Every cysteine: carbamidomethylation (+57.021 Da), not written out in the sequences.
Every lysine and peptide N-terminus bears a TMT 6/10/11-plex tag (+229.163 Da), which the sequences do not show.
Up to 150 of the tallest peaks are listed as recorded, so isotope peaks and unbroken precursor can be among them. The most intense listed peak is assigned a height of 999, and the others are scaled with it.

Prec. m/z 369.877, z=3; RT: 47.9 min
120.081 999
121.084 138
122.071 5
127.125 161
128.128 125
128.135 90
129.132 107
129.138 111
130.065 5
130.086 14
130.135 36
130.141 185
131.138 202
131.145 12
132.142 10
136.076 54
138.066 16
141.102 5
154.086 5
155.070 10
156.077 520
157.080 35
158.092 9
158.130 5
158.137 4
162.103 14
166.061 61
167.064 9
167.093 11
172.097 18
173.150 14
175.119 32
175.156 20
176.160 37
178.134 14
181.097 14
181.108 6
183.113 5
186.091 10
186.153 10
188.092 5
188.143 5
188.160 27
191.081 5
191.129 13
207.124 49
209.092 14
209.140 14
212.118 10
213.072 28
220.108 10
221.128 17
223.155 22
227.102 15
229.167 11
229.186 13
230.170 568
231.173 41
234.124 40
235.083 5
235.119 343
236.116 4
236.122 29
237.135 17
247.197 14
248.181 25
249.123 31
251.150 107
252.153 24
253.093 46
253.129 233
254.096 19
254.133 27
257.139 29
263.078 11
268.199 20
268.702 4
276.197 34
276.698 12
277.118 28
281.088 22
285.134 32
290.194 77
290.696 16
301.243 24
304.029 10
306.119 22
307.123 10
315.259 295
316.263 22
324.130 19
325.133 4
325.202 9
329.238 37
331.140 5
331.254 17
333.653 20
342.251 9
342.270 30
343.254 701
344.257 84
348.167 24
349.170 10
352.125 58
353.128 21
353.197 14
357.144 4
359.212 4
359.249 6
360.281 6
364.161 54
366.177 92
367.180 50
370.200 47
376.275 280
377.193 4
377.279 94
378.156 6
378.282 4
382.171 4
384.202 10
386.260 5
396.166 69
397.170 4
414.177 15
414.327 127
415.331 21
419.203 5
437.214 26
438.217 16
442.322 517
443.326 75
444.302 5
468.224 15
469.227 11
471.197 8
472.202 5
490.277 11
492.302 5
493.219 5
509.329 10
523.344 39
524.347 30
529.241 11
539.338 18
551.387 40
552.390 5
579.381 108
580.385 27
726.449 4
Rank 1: LVHFEPH
Confidence: very likely, 85%
PTMs: only the fixed ones
Elemental formula: C50[13C]4H79N12[15N]O12
Theoretical neutral mass: 1106.6076 Da
Intensity explained: 75%
Backbone bonds with an ion: 6 of 6
Taxon: Mus musculus
Peptide ends: one end was not made by the enzyme
Fragment annotation: 120.081 = immonium F; 121.084 = immonium F iso1; 127.125 = reporter; 128.128 = reporter; 128.135 = reporter; 129.132 = reporter; 129.138 = reporter; 130.135 = reporter; 130.141 = reporter; 131.138 = reporter; 131.145 = reporter; 132.142 = reporter iso1; 138.066 = y1-18; 156.077 = y1; 157.080 = y1 iso1; 209.092 = int(EP-18); 209.140 = int(VH-28); 227.102 = int(EP); 230.170 = whole tag; 231.173 = whole tag iso1; 235.119 = y2-18; 236.122 = y2-18 iso1; 237.135 = int(VH); 249.123 = int(FE-28); 253.129 = y2; 254.133 = y2 iso1; 257.139 = int(HF-28); 277.118 = int(FE); 285.134 = int(HF); 290.194 = b3(2+); 290.696 = b3(2+) iso1; 315.259 = a1; 316.263 = a1 iso1; 333.653 = y5(2+); 343.254 = b1; 344.257 = b1 iso1; 364.161 = y3-18; 382.171 = y3; 384.202 = int(VHF); 396.166 = int(HFE-18); 397.170 = int(HFE-18) iso1; 414.177 = int(HFE); 414.327 = a2; 415.331 = a2 iso1; 442.322 = b2; 443.326 = b2 iso1; 529.241 = y4; 551.387 = a3; 552.390 = a3 iso1; 579.381 = b3; 580.385 = b3 iso1; 726.449 = b4

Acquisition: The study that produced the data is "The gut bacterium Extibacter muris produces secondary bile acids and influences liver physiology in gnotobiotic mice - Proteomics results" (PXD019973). The sample analysed here came from Mus musculus. Experimental condition: material: liver. Digestion: trypsin. Data acquired on Q Exactive HF.